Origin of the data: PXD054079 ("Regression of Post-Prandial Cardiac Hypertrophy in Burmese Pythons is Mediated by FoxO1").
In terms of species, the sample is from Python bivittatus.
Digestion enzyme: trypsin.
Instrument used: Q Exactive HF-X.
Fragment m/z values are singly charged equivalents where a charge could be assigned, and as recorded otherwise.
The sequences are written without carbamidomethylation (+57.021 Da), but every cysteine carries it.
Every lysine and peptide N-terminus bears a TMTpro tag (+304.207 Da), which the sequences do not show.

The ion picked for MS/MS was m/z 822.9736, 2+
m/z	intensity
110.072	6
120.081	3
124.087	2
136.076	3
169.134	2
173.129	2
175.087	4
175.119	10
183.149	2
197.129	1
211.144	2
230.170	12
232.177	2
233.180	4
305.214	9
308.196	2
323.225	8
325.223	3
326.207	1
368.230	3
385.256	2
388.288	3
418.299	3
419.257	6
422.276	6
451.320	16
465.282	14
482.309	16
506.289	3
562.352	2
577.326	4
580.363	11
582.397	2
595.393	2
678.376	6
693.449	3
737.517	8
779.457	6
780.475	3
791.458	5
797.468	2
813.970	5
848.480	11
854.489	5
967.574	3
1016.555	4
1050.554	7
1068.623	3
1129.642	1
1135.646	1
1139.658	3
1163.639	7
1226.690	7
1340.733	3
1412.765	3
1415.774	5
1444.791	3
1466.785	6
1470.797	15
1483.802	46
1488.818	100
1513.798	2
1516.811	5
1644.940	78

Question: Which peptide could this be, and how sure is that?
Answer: NSATLGW(ox)LPPLR
ID confidence: 0.90

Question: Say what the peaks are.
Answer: 175.12 y1, 305.21 cleaved tag, 308.20 internal-LPP, 368.23 y3-NH3, 385.26 y3, 419.26 b1, 465.28 y4-NH3, 482.31 y4, 506.29 b2, 577.33 b3, 595.39 y5, 678.38 b4, 791.46 b5, 797.47 y6, 813.97 precursor-H2O(2+), 848.48 b6, 854.49 y7, 967.57 y8, 1050.55 b7, 1068.62 y9, 1135.65 a8, 1139.66 y10, 1163.64 b8, 1226.69 y11, 1644.94 precursor

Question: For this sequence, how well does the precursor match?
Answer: Error in ppm: +0.4 (calculated m/z 822.9733).